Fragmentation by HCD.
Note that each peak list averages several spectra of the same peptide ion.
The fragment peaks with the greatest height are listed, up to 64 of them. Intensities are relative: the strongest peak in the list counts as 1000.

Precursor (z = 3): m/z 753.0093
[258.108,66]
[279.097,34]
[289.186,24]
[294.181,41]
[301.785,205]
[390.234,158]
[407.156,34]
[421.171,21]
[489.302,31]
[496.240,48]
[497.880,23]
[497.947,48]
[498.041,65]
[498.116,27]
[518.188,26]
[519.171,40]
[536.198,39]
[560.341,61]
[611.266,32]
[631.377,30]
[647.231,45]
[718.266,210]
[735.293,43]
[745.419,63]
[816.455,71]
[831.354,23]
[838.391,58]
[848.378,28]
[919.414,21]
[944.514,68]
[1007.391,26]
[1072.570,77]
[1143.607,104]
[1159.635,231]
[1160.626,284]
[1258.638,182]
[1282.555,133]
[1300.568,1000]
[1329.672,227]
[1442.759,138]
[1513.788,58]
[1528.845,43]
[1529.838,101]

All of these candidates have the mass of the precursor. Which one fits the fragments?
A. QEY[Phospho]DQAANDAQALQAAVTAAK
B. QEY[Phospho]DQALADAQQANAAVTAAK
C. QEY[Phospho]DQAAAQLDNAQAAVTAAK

The answer is QEY[Phospho]DQALADAQQANAAVTAAK, option B.

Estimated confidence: 99%
Identified fragments: 1329.672 -> y14; 1258.638 -> y13; 390.234 -> y4; 1442.759 -> y15; 1143.607 -> y12; 1072.570 -> y11; 816.455 -> y9; 944.514 -> y10; 258.108 -> b2; 745.419 -> y8; 560.341 -> y6; 1513.788 -> y16; 489.302 -> y5; 631.377 -> y7; 289.186 -> y3